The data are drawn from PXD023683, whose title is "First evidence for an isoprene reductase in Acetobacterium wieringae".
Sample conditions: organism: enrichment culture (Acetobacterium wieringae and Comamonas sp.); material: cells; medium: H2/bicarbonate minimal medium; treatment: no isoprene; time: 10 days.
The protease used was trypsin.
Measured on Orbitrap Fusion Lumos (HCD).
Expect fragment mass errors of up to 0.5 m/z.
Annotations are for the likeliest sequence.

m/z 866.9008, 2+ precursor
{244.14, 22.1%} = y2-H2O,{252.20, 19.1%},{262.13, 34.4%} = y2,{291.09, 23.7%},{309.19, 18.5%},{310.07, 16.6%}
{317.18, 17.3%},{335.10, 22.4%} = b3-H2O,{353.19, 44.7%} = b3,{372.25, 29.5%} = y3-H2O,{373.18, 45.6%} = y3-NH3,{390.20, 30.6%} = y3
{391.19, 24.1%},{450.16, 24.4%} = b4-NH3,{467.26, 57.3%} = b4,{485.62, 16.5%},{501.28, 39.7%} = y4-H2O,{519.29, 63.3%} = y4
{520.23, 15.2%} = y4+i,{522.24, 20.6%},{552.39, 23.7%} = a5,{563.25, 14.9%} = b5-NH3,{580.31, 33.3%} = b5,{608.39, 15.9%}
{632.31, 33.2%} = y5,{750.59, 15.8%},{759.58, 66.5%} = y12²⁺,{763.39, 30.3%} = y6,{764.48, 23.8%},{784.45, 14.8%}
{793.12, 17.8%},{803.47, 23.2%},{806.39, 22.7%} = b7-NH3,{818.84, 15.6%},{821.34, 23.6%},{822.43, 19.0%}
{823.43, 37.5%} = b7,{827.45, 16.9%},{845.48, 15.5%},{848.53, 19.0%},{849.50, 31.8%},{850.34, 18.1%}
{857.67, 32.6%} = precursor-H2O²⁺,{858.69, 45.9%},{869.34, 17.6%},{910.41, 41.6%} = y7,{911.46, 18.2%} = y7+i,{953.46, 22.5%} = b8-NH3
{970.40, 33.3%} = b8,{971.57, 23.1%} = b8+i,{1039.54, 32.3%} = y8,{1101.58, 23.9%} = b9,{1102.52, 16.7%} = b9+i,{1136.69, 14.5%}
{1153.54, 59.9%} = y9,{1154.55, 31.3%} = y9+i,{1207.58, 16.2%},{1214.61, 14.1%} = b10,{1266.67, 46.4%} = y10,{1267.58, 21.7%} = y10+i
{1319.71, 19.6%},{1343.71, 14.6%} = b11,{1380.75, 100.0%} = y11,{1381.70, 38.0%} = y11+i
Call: NTHNINEFMIEQDK (99%)
Elemental formula: C73H113N21O26S | Calculated monoisotopic mass: 1731.7886 Da | Matched intensity: 70% | Bond coverage: 11 of 13 | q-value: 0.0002 | Order not shown by the fragments: N1-T2, D13-K14